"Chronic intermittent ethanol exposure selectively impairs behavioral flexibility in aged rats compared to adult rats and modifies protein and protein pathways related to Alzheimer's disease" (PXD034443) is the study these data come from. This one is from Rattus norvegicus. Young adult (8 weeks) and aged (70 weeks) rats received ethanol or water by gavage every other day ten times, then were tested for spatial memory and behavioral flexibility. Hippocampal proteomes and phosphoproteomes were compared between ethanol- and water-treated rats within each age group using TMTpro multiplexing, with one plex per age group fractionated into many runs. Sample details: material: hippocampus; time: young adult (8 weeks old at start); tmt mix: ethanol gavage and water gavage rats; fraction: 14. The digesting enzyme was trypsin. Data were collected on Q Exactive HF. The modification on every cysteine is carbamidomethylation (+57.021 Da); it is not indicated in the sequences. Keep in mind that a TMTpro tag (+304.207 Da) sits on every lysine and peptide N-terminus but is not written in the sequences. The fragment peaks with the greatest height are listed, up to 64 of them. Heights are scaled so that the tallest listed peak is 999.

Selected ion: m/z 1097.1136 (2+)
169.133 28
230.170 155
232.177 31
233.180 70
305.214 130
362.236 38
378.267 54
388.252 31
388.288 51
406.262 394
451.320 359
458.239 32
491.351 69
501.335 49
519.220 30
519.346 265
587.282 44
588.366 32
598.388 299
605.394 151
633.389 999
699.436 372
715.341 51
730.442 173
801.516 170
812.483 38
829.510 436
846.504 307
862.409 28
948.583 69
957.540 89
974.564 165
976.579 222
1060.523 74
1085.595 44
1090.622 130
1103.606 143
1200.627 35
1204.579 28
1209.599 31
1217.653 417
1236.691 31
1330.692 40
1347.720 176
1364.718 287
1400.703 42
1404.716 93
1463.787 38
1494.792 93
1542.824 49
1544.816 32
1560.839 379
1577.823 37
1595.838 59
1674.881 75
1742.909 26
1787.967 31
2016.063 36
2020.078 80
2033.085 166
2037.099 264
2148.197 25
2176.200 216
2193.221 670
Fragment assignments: cleaved tag at 305.214, a_1 at 378.267, b_1 at 406.262, y_1 at 451.320, NPVF internal at 458.239, a_2 at 491.351, b_2-H2O at 501.335, FNEQ internal at 519.220, b_2 at 519.346, PVFNE internal at 587.282, y_2 at 598.388, a_3 at 605.394, b_3 at 633.389, y_3 at 699.436, PVFNEQ internal at 715.341, b_4 at 730.442, a_5 at 801.516, b_5-NH3 at 812.483, b_5 at 829.510, y_4 at 846.504, a_6 at 948.583, y_5-NH3 at 957.540, y_5 at 974.564, b_6 at 976.579, y_6-H2O at 1085.595, b_7 at 1090.622, y_6 at 1103.606, y_7-NH3 at 1200.627, y_7 at 1217.653, b_9-NH3 at 1330.692, b_9 at 1347.720, y_8 at 1364.718, y_9 at 1463.787, b_10 at 1494.792, y_10-H2O at 1542.824, y_10 at 1560.839, b_11-H2O at 1577.823, b_11 at 1595.838, y_11 at 1674.881, b_12 at 1742.909, y_12 at 1787.967, precursor at 2193.221
Proposed sequence: TLNPVFNEQFTFK (prob. 0.99)
Modified residues: only the fixed ones
Chemical formula: C91[13C]14H159N19[15N]4O27
Monoisotopic mass: 2192.2127 Da
Precursor mass error: -0.0 ppm
Intensity explained: 83%
Bond coverage: 12 of 12
Observed mass: 2192.213 Da